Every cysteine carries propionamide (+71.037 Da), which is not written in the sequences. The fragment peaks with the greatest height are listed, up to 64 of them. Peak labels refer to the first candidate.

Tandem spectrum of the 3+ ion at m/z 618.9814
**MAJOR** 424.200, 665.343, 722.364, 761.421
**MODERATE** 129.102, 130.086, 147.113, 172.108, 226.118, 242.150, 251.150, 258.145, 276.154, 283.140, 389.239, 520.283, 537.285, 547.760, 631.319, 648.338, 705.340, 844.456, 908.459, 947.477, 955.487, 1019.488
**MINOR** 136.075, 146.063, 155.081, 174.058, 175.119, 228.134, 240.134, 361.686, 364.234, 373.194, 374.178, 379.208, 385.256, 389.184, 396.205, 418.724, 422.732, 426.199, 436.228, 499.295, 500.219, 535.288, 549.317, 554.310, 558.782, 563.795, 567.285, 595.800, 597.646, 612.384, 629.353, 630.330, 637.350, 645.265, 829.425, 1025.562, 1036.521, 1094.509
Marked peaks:
- y1-H2O, 129.102
- y1-NH3, 130.086
- a1, 146.063
- y1, 147.113
- int. GP, 155.081
- b1, 174.058
- int. PQ, 226.118
- int. LQ, 242.150
- int. LH, 251.150
- y2-H2O, 258.145
- y2, 276.154
- int. QGP, 283.140
- b6++, 361.686
- int. LHL, 364.234
- int. HLQ, 379.208
- int. QM[Oxidation]L, 389.184
- y3, 389.239
- a3, 396.205
- b3, 424.200
- int. HLQG, 436.228
- y4, 520.283
- y9-CH4SO++, 535.288
- b4, 537.285
- b9++, 547.760
- y9++, 567.285
- y10++, 595.800
- parent-CH4SO+++, 597.646
- y5-H2O, 630.330
- a5, 637.350
- y5, 648.338
- b5, 665.343
- b6-NH3, 705.340
- b6, 722.364
- y6, 761.421
- y7-CH4SO, 844.456
- y7, 908.459
- b8, 947.477
- y8-NH3, 1019.488
- y8, 1036.521
- b9, 1094.509
Candidate: [Acetyl]-MLHLQGPQM[Oxidation]LQMLEK
Confidence: very high, 99%
Formula: C80H135N21O23S3
Precursor error: +1.2 ppm
Cleavages seen: 13 of 14
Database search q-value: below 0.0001

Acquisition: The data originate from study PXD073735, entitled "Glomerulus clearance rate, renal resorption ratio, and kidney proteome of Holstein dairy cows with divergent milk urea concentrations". The material is from Bos taurus. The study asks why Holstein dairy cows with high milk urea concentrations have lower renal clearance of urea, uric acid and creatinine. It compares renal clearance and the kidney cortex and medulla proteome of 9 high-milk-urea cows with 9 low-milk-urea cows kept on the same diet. Recorded for this sample: strain: German Holstein; material: kidney cortex and medulla; medium: total mixed ration, 15% crude protein. Peptides were produced with trypsin as the protease. The measurements were made on Q Exactive HF.